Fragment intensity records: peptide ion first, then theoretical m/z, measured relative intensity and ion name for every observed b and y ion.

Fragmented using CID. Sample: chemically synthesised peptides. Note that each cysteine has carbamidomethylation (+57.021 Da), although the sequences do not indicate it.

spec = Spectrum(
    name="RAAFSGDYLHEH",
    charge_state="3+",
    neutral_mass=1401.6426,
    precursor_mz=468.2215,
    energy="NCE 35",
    mz=[143.063,156.077,211.593,267.145,268.135,285.119,295.656,299.183,349.666,353.169,407.180,422.178,434.701,435.691,446.251,479.207,491.243,533.283,535.262,559.773,588.259,590.305,623.778,624.294,698.326,705.331,813.353,868.395,870.374,981.479],
    intensity=[3,8,11,38,23,12,1,12,86,8,20,86,5,57,74,9,1,26,59,36,8,22,4,58,22,100,8,32,12,9],
    annotation=["y2++","y1+","y3++","b5++","y4++","y2+","b6++","b3+","y5++","b7++","y6++","y3+","b8++","y7++","b4+","y8++","b9++","b5+","y4+","b10++","y10++","b6+","y11++","b11++","y5+","b7+","y6+","b8+","y7+","b9+"]
)

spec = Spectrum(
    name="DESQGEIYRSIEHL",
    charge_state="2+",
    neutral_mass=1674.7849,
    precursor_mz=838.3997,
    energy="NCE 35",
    mz=[245.077,269.161,332.109,398.203,511.287,515.788,517.189,580.309,583.260,598.320,608.820,646.231,672.849,704.323,716.365,754.421,759.316,772.852,780.886,917.484,922.379,1030.568,1078.480,1159.611,1165.512,1216.632,1278.596,1344.691,1407.639,1431.723],
    intensity=[1,11,1,6,2,1,2,2,1,7,5,3,7,2,46,16,40,100,64,27,2,18,11,5,5,18,31,1,67,1],
    annotation=["b2+","y2+","b3+","y3+","y4+","y8++","b5+","y9++","b10++","y5+","y10++","b6+","y11++","b12++","y12++","y6+","b7+","b13++","y13++","y7+","b8+","y8+","b9+","y9+","b10+","y10+","b11+","y11+","b12+","y12+"]
)

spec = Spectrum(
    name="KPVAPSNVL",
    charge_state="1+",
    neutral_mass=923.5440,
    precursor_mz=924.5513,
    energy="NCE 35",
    mz=[325.223,396.261,493.313,529.298,580.345,600.335,694.388,699.404,793.457,796.456],
    intensity=[3,37,3,64,5,65,15,5,100,23],
    annotation=["b3+","b4+","b5+","y5+","b6+","y6+","b7+","y7+","b8+","y8+"]
)

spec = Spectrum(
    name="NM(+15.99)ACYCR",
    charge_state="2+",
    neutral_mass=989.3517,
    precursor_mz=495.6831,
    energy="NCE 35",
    mz=[175.119,262.086,329.625,333.123,335.150,438.662,656.217,658.244,729.281,816.247],
    intensity=[9,44,3,16,10,20,7,45,100,6],
    annotation=["y1+","b2+","y4++","b3+","y2+","y6++","b5+","y4+","y5+","b6+"]
)

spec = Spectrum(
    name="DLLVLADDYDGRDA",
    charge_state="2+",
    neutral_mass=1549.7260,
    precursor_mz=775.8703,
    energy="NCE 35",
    mz=[229.118,342.202,361.183,418.204,441.271,463.678,499.197,533.231,554.355,555.739,605.273,625.392,661.815,673.833,696.295,718.357,731.346,740.419,811.322,855.446,926.349,997.386,1018.509,1110.470,1133.536,1190.558,1209.538,1322.622,1346.659],
    intensity=[6,31,3,17,37,5,2,18,34,9,14,46,57,28,46,17,100,25,20,12,62,80,15,65,15,6,15,6,18],
    annotation=["b2+","b3+","y3+","y4+","b4+","y8++","y9++","y5+","b5+","y10++","y11++","b6+","y12++","b12++","y6+","y13++","b13++","b7+","y7+","b8+","y8+","y9+","b9+","y10+","b10+","b11+","y11+","y12+","b12+"]
)

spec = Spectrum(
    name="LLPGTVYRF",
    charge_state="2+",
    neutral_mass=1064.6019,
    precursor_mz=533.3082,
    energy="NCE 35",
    mz=[227.175,420.224,450.769,485.251,839.441],
    intensity=[4,100,2,1,14],
    annotation=["b2+","y7++","b8++","y3+","y7+"]
)

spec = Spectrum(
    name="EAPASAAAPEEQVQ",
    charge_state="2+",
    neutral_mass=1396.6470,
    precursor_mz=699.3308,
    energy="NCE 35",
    mz=[369.177,456.209,503.246,527.246,598.283,669.320,729.341,800.378,871.416,895.416,942.453,1024.458,1029.485,1152.517,1251.585],
    intensity=[2,2,2,4,25,92,100,26,4,2,2,2,3,3,8],
    annotation=["b4+","b5+","y4+","b6+","b7+","b8+","y6+","y7+","y8+","b10+","y9+","b11+","y10+","b12+","b13+"]
)

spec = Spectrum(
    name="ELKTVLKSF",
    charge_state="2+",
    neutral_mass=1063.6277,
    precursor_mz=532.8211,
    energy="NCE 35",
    mz=[166.086,243.134,253.118,286.176,342.718,347.710,371.229,381.213,406.766,411.758,450.282,468.300,472.277,494.297,571.345,593.366,684.429,694.413,812.524,822.508,899.556,935.592],
    intensity=[26,6,75,1,1,1,6,36,7,44,62,100,8,37,15,25,28,66,51,23,13,3],
    annotation=["y1+","b2+","y2+","b5++","b6++","y6++","b3+","y3+","b7++","y7++","b8++","y8++","b4+","y4+","b5+","y5+","b6+","y6+","b7+","y7+","b8+","y8+"]
)

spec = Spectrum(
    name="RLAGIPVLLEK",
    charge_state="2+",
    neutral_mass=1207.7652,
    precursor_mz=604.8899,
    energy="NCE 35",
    mz=[270.192,276.155,301.200,304.698,341.230,354.232,389.239,398.251,410.774,467.316,470.297,502.324,511.335,526.839,531.837,698.445,707.456,811.529,820.540,868.550,933.624,939.587,1052.671,1062.667],
    intensity=[2,16,1,7,2,6,22,4,19,7,1,19,46,2,2,31,54,2,100,2,83,5,6,69],
    annotation=["b2+","y2+","y5++","b6++","b3+","b7++","y3+","b4+","b8++","b9++","y9++","y4+","b5+","y10++","b10++","y6+","b7+","y7+","b8+","y8+","b9+","y9+","y10+","b10+"]
)

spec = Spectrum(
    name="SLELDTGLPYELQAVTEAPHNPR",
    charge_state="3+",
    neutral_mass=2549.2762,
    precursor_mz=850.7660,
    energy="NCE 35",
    mz=[272.172,330.166,346.185,386.215,443.250,510.765,546.283,558.277,610.313,620.326,659.325,691.363,716.346,731.376,812.908,820.406,829.430,861.434,917.976,921.454,946.487,997.010,1020.522,1054.524,1083.042,1089.546,1091.559,1111.066,1175.587,1188.589,1219.618,1232.129],
    intensity=[3,11,2,2,9,2,2,6,3,16,23,9,12,6,10,7,43,81,36,8,91,52,6,100,4,4,2,55,30,2,3,8],
    annotation=["y2+","b3+","y6++","y3+","b4+","y9++","y10++","b5+","y11++","y5+","b6+","y6+","b7+","y13++","y14++","y7+","b8+","y15++","y16++","y8+","y17++","y18++","y9+","y19++","b20++","b10+","y10+","y20++","y21++","b22++","y11+","y22++"]
)

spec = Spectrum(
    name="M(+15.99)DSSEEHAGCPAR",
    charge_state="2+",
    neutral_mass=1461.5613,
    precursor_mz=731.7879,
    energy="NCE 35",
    mz=[246.156,263.070,343.209,350.102,384.682,437.134,452.161,480.672,503.239,557.241,560.261,566.176,600.757,631.298,644.732,658.270,768.357,832.278,897.400,903.315,960.336,1026.442,1113.474,1120.367,1200.506,1288.457,1315.533],
    intensity=[2,5,26,9,2,2,2,1,18,7,74,7,100,56,4,17,49,15,35,38,7,8,7,18,4,6,2],
    annotation=["y2+","b2+","y3+","b3+","y7++","b4+","b8++","b9++","y4+","y10++","y5+","b5+","y11++","y6+","b12++","y12++","y7+","b7+","y8+","b8+","b9+","y9+","y10+","b10+","y11+","b12+","y12+"]
)

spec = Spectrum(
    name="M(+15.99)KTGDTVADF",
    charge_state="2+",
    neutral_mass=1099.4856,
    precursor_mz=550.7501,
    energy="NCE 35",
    mz=[166.086,276.138,281.113,352.150,375.179,377.185,410.697,434.207,451.219,468.211,477.232,650.281,667.293,724.315,749.350,820.387,825.362,935.414,953.457],
    intensity=[8,7,23,11,8,4,11,2,5,100,3,8,2,5,40,47,10,24,10],
    annotation=["y1+","b2+","y2+","y3+","b7++","b3+","b8++","b4+","y4+","b9++","y9++","b6+","y6+","y7+","b7+","b8+","y8+","b9+","y9+"]
)